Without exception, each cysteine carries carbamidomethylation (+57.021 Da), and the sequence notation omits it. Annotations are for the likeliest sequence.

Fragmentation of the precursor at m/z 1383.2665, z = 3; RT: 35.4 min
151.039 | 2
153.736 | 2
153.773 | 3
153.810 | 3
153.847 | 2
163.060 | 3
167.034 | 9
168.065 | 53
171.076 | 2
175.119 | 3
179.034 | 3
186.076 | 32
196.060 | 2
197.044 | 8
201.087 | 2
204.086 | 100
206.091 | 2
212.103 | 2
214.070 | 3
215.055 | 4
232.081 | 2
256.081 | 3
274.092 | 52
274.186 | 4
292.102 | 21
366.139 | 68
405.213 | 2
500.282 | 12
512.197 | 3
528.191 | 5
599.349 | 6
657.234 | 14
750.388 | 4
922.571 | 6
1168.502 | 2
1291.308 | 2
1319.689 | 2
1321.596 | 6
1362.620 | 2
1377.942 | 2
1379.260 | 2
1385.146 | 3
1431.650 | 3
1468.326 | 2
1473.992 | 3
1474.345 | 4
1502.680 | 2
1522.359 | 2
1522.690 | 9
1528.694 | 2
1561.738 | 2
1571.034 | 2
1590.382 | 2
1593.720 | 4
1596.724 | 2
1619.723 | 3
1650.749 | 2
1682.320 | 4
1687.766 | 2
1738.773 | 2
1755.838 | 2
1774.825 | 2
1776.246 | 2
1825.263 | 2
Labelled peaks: 175.119 -> y1; 201.087 -> b2; 274.186 -> y2; 500.282 -> y4; 599.349 -> y5; 922.571 -> y8
Shortlist:
- AEGQSCESNPNLGYPCNHVM[Oxidation]LSCCEGEEPLIVPEVR	60%
- something unlisted	40%
Precursor neutral mass: 4146.778 Da

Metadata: Protease for the digest: trypsin. MS/MS fragmentation: HCD.